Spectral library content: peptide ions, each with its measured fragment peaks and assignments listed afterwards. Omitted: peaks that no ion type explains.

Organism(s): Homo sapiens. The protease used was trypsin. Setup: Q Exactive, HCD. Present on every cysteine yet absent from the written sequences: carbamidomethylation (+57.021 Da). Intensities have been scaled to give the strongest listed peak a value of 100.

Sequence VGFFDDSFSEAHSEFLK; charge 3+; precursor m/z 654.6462
147.115 100 y1
157.099 43 b2
623.341 43 y5
641.303 41 y11++
760.389 47 y6
829.873 53 y14++
831.430 50 y7
960.482 50 y8
1047.526 88 y9
Reliability: 0.99

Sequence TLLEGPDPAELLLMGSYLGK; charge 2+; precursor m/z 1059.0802
187.147 57 a2
204.136 28 y2
215.141 100 b2
243.136 37 internal LE
270.110 18 internal GPD
300.160 15 internal LEG
317.224 16 y3
328.228 30 b3
356.223 18 internal LLE
457.271 13 b4
480.291 12 y4
624.342 45 y6
696.385 12 y13++
755.383 47 y7
830.950 12 y16++
868.467 43 y8
981.554 35 y9
1094.641 29 y10
1223.690 25 y11
1391.757 84 y13
Reliability: 0.99